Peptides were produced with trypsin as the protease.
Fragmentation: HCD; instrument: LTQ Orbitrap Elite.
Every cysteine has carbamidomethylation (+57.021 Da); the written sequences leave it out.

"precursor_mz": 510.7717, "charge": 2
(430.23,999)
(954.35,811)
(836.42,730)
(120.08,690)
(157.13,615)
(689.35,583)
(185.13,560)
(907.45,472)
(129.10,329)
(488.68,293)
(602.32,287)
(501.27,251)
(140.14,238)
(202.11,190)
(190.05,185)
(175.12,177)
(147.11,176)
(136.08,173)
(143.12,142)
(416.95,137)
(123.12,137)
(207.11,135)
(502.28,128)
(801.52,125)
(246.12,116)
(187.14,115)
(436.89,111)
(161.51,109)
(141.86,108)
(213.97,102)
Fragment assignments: 147.11 = y1 +K; 430.23 = y4 +PGE; 501.27 = y5 +A; 602.32 = y6 +T; 689.35 = y7 +S; 836.42 = y8 +F; 907.45 = y9 +A; 185.13 = b2 +IA; 129.10 = y1-H2O; 157.13 = a2; 120.08 = imm F
Shortlist:
1. IAFSTAPGEK, 99%
Modified residues: none | Formula: C46H73N11O15 | Calculated monoisotopic mass: 1019.5288 Da | Precursor error: +0.1 ppm | Intensity explained: 62% | Cleavages seen: 7 of 9 | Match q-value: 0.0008 | Neutral mass: 1019.529 Da | Residues whose order the peaks leave open: P7-E9